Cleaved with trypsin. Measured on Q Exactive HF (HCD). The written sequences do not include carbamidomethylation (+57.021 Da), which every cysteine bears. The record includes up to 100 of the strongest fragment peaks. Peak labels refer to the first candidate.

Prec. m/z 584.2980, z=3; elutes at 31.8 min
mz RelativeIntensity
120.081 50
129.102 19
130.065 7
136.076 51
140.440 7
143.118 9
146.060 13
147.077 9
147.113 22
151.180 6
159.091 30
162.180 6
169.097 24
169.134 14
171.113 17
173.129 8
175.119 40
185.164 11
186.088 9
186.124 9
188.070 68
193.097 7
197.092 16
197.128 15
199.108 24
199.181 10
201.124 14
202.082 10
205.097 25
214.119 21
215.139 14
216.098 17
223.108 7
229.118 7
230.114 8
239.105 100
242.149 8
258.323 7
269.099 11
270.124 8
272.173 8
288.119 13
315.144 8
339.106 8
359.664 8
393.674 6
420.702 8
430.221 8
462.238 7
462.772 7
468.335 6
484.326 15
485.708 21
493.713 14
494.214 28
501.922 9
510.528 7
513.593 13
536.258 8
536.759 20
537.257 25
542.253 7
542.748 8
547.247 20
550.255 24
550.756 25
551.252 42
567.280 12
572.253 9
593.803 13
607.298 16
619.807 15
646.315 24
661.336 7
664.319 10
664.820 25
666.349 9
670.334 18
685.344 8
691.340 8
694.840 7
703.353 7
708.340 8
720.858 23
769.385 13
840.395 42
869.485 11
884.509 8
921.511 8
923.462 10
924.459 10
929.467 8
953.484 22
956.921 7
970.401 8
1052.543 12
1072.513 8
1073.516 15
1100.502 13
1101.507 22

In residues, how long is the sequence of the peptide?
Peptide length = 17 residues.

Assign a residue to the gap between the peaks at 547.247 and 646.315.
It works out to 99.068, which fits valine (V) (residue mass 99.068).

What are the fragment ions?
840.395 y8, 175.119 y1, 646.315 y6, 720.858 y14^2+, 953.484 y9, 214.119 b2, 547.247 y5, 670.334 y13^2+, 197.092 b2-NH3, 619.807 y12^2+, 769.385 y15^2+, 1052.543 y10, 186.124 a2, 420.702 y8^2+, 315.144 y6-NH3^2+

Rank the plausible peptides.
{"VNPTTGEVIGHVAEGDR": "99%"}

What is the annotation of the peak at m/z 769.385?
The peak at m/z 769.385 is y15^2+: the last 15 residues (PTTGEVIGHVAEGDR), charge 2+.

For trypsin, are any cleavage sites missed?
No.